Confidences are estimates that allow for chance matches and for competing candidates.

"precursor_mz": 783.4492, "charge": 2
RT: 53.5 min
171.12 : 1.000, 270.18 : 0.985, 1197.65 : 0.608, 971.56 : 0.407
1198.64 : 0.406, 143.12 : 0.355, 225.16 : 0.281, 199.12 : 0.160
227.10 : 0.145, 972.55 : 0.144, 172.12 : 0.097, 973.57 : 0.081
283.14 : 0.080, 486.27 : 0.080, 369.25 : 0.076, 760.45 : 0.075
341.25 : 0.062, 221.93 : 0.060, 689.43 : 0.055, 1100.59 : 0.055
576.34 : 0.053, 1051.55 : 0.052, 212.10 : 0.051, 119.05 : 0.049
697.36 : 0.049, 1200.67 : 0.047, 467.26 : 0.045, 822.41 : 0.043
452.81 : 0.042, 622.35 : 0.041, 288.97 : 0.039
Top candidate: AVVVPEPNALAETKK
How sure: 99%
Elemental formula: C70H120N18O22
Share of listed intensity explained: 57%
Backbone bonds with an ion: 7 of 14
Organism: Streptococcus pneumoniae
Precursor neutral mass: 1564.884 Da
Stretches of unproven order: A1-V3, P7-N8, A11-K15
Identified fragments: 576.34: y5; 689.43: y6; 760.45: y7; 971.56: y9; 486.27: y9^2; 1100.59: y10; 1197.65: y11; 270.18: b3; 369.25: b4; 972.55: b10-18; 143.12: a2; 341.25: a4; 212.10: int. PN; 227.10: int. PE; 283.14: int. PNA; 467.26: int. PNALA

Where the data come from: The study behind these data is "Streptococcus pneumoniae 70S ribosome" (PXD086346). The sample originates from Streptococcus pneumoniae TIGR4. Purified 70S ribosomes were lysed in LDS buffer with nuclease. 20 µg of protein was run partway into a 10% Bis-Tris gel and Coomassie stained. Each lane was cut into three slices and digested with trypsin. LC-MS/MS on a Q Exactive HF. Conditions of this sample: strain: TIGR4; material: purified 70S ribosome; genotype: wild type; extract: in-gel trypsin digest, three gel slices. Digestion of the proteins employed trypsin. Mass spectrometer used: Q Exactive HF.